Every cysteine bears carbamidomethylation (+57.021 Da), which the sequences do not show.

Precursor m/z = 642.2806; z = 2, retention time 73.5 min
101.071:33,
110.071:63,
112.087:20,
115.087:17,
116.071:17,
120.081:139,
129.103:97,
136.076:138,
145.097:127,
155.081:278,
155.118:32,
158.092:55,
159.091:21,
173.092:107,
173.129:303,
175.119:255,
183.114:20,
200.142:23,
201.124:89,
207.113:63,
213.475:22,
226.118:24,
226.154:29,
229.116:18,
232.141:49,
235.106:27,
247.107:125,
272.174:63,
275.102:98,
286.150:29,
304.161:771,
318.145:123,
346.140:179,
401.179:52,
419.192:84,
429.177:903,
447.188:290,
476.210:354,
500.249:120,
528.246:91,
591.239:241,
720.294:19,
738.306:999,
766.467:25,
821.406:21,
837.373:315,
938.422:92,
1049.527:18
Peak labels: imm Q (101.071), imm R-NH3 (112.087), imm F (120.081), imm Y (136.076), internal AT-CO (145.097), internal AT-H2O (155.081), y1-NH3 (158.092), internal AT (173.092), internal TV-CO (173.129), y1 (175.119), internal TV-H2O (183.114), internal TV (201.124), internal YA-CO (207.113), internal YA (235.106), a2 (247.107), b2 (275.102), y2-H2O (286.150), y2 (304.161), a3 (318.145), b3 (346.140), y3-H2O (401.179), y3 (419.192), b4-H2O (429.177), b4 (447.188), y4 (476.210), b5-H2O (528.246), y5 (591.239), y6-H2O (720.294), y6 (738.306), y7 (837.373), y8 (938.422)
Proposed sequence: (pyro)-QYATVFDGDER
Match confidence: 0.99
Also possible: none in contention
Elemental formula: C56H78N14O21
Precursor mass error: +0.0 ppm
Share of listed intensity explained: 91%
Bonds covered: 9 of 10
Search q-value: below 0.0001

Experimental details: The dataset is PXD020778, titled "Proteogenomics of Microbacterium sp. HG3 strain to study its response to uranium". Sample origin: Microbacterium sp. The sample: strain: HG3. The digest was prepared with trypsin. Data were collected on Q Exactive HF.